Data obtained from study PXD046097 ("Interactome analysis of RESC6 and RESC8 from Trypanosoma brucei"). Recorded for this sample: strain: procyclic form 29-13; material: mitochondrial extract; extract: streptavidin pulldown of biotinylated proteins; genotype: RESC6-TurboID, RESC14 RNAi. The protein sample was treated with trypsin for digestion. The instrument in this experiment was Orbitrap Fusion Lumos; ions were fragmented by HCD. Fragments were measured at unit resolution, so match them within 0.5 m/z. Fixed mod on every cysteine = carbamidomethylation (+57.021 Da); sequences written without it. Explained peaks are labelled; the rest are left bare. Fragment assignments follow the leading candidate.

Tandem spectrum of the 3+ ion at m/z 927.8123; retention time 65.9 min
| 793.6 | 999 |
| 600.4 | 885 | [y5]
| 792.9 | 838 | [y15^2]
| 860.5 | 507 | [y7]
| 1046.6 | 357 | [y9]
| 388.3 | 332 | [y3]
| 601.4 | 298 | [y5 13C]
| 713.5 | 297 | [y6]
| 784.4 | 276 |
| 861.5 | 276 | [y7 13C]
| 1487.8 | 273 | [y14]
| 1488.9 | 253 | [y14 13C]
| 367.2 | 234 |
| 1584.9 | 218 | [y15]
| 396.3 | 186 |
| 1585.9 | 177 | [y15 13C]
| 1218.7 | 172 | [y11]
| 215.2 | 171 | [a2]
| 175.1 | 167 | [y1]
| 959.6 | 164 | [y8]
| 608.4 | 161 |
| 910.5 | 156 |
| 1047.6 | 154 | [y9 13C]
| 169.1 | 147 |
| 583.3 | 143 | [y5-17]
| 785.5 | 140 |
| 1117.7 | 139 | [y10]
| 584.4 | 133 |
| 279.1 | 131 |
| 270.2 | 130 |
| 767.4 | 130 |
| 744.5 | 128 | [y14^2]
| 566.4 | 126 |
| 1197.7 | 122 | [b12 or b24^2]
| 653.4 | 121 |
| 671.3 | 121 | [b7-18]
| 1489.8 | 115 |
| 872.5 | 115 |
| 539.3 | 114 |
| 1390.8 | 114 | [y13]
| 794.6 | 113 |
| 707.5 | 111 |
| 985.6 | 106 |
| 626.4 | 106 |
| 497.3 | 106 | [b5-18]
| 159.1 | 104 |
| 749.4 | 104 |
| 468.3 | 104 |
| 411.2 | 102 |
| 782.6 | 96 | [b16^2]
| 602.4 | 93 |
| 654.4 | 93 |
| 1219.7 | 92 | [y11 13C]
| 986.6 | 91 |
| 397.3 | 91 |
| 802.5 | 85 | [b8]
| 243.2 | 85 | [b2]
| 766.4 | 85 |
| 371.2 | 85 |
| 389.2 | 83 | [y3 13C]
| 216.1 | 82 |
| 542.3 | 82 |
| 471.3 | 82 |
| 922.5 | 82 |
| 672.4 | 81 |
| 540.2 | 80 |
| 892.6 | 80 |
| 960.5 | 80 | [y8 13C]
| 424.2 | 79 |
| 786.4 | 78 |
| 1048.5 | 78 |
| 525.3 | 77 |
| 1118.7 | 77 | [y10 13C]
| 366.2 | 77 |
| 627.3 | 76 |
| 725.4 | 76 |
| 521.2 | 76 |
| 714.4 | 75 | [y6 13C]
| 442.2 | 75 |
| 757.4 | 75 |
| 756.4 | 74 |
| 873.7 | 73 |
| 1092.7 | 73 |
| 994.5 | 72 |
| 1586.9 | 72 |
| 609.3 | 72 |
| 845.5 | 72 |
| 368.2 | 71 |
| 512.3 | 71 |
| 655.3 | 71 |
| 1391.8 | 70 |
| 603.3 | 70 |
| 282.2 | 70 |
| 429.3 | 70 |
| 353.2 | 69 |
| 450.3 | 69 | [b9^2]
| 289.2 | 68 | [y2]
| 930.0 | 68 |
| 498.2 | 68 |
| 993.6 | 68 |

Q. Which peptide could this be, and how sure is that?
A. EIASNSSLPALNPPGDTASVFIPDVNR, very strong